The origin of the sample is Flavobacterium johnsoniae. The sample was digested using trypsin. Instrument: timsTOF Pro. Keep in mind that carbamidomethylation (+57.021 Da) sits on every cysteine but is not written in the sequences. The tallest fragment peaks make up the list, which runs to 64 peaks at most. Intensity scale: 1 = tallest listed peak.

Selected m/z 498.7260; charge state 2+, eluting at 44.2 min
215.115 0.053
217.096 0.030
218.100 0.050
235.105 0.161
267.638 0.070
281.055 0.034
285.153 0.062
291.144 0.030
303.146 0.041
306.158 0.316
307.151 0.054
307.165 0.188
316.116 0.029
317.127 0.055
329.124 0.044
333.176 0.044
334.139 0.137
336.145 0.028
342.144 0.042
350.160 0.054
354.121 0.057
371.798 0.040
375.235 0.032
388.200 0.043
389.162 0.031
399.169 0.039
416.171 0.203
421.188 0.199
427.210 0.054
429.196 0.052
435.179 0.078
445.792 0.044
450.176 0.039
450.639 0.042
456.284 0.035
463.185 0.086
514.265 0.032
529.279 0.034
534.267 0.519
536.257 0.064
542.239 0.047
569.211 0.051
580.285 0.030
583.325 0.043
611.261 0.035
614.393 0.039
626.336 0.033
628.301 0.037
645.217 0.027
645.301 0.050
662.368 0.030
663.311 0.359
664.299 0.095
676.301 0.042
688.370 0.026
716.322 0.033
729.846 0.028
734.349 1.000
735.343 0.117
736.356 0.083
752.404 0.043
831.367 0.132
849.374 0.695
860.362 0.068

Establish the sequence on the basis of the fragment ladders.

The 2+ precursor at m/z 498.7260 corresponds to a neutral mass of 995.437 Da.

With water plus a proton (19.018) as the starting point, the y ladder from the C-terminus reads:
y2 306.158: +287.140 = a gap consistent with M + R, or T + W
y3 421.188: +115.030 = D
y4 534.267: +113.079 = L/I
y5 663.311: +129.044 = E
y6 734.349: +71.038 = A
y7 849.374: +115.025 = D
Spacing between the final y ion and MH+: 147.07 = F

Beginning at a proton (1.007), read the b ions from the N-terminus:
b ion 334.139: +333.132 = a gap consistent with F + W, or M(+15.99) + W
b ion 463.185: +129.046 = E

So far the sequence reads FDAELD{287.140}, with masses in place of the unread parts. Leu and Ile weigh the same, so both are written L.

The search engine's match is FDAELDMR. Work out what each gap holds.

287.140: MR, 287.142 by calculation
Peptide mass: 995.438 Da (calculated).

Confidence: 99%
Fragment annotation:
- 306.158: y2 +MR
- 421.188: y3 +D
- 534.267: y4 +L
- 267.638: y4(2+)
- 663.311: y5 +E
- 734.349: y6 +A
- 849.374: y7 +D
- 334.139: b3 +FDA
- 463.185: b4 +E
- 645.301: y5-H2O
- 831.367: y7-H2O
- 235.105: a2
- 316.116: internal DAE
- 429.196: internal DAEL